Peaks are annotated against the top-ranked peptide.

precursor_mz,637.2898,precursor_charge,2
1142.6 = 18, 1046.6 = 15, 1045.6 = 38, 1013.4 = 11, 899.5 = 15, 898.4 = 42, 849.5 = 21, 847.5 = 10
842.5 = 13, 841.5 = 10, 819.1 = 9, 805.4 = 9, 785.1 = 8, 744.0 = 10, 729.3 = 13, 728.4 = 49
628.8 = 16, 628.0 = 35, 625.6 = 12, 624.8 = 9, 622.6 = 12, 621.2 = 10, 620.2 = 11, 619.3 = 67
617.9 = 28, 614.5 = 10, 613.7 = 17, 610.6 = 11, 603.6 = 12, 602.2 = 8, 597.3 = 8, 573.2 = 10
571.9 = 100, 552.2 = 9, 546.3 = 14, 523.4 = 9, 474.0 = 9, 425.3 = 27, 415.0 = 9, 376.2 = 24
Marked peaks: 425.3 = y3 | 728.4 = y6 | 841.5 = y7 | 898.4 = y8 | 1045.6 = y9 | 523.4 = y9^2 | 1142.6 = y10 | 571.9 = y10^2 | 376.2 = b3 | 546.3 = b5 | 849.5 = b8 | 628.0 = precursor-18^2 | 729.3 = y6 isotope | 899.5 = y8 isotope | 1046.6 = y9 isotope
Top candidate: MPFGISTDYDK 0.99
Modifications: none; Chemical formula: C57H84N12O19S; Calculated monoisotopic mass: 1272.5696 Da; Error: -3.6 ppm; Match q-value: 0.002; Residues the ladder does not order: S6-D8, Y9-K11

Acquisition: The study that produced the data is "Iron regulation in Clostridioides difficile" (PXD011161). Derived from Clostridioides difficile 050-P50-2011. Experimental condition: material: cells (cytoplasmic proteome); genotype: wild type; treatment: high iron; dose: 15 µM iron; time: exponential growth phase; medium: Clostridium difficile minimal medium (CDMM). The enzyme used for digestion was trypsin. Recorded with CID fragmentation (instrument: LTQ Orbitrap Elite). Fragment masses are of low resolution, good to about 0.5 m/z.